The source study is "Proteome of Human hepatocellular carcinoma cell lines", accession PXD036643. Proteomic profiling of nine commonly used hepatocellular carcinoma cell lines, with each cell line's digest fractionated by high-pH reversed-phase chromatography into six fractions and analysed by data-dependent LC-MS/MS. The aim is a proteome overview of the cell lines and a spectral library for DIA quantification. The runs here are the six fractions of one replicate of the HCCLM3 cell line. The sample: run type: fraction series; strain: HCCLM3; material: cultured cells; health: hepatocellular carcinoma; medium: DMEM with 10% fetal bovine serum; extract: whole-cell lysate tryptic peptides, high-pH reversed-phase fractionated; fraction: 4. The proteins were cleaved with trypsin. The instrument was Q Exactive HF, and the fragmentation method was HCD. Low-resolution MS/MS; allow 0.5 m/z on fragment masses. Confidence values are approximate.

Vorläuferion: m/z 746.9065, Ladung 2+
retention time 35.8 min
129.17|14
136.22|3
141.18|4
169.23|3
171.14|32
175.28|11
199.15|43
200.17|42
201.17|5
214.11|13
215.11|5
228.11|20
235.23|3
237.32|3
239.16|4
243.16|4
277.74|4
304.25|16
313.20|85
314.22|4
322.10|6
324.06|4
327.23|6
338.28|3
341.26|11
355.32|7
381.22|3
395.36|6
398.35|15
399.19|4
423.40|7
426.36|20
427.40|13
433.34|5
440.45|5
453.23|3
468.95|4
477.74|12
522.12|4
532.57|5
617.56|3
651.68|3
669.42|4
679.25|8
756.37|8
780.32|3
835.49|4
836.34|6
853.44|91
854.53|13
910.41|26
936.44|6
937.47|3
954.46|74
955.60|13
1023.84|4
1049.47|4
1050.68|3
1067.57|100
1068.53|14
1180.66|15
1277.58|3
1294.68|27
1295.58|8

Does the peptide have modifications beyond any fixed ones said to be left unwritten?
None.

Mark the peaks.
- y1, 175.28
- y2, 304.25
- y3, 433.34
- y5, 669.42
- y6, 756.37
- y7, 853.44
- y8, 954.46
- y8(2+), 477.74
- y9, 1067.57
- y10, 1180.66
- y11, 1294.68
- b2, 199.15
- b3, 313.20
- b4, 426.36
- y7-H2O, 835.49
- y7-NH3, 836.34
- y8-H2O, 936.44
- y9-H2O, 1049.47
- y11-NH3, 1277.58
- a2, 171.14
- a4, 398.35
- y7 13C, 854.53
- y8 13C, 955.60
- y9 13C, 1068.53
- y11 13C, 1295.58

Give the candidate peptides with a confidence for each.
VVNIITPSHVEER (high, 99%)

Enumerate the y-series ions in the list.
y1, y2, y3, y5, y6, y7, y8, y9, y10 and y11.

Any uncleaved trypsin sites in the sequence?
No site was missed.

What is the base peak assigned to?
What appears at m/z 1067.57 is y9, namely the last 9 residues (ITPSHVEER), charge 1+.